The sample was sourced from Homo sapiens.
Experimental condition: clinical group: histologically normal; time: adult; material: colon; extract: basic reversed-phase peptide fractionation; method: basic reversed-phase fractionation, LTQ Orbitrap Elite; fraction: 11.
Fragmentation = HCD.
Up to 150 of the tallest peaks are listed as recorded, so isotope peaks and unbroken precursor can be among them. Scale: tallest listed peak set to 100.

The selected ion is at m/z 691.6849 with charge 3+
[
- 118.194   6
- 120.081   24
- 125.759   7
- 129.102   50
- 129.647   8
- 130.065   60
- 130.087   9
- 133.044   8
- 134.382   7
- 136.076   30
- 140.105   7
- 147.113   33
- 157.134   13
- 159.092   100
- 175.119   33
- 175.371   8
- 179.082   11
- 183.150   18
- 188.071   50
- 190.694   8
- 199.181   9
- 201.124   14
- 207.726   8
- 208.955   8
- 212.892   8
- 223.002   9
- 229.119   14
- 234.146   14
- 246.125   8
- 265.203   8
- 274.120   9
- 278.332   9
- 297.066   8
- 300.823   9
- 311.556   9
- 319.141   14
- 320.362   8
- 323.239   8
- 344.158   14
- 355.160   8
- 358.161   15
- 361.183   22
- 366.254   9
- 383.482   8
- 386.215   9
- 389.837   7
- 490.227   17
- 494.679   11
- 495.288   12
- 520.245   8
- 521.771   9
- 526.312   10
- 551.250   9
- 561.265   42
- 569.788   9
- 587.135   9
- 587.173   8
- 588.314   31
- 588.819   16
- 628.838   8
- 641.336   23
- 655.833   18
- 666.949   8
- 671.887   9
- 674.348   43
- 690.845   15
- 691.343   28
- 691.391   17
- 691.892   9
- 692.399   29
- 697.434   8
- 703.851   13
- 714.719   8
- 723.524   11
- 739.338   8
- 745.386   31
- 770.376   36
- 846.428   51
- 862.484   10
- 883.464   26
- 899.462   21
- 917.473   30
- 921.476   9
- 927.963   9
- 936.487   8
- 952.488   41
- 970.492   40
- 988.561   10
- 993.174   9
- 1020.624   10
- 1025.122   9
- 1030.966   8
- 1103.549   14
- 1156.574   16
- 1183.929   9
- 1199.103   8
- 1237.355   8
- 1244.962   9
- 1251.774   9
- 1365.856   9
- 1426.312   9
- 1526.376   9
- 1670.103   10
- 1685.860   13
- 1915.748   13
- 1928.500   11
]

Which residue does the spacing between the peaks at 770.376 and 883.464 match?
The observed gap, 113.088, agrees with the residue mass of leucine or isoleucine (L/I), 113.084.

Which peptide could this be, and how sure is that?
RQQLDELSWATALAEGER
ID confidence: 99%
Alternatives: none found

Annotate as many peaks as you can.
159.09	immonium W
846.43	y8
674.35	y6
561.27	y5
952.49	b8-H2O
970.49	b8
770.38	b6
175.12	y1
745.39	y7
917.47	y9
883.46	b7
641.34	b5
361.18	y3
899.46	y9-H2O
655.83	b11-H2O^2
490.23	y4
1156.57	b9
358.16	int(LDE)
344.16	y3-NH3
1103.55	y10
526.31	b4
569.79	b9-H2O^2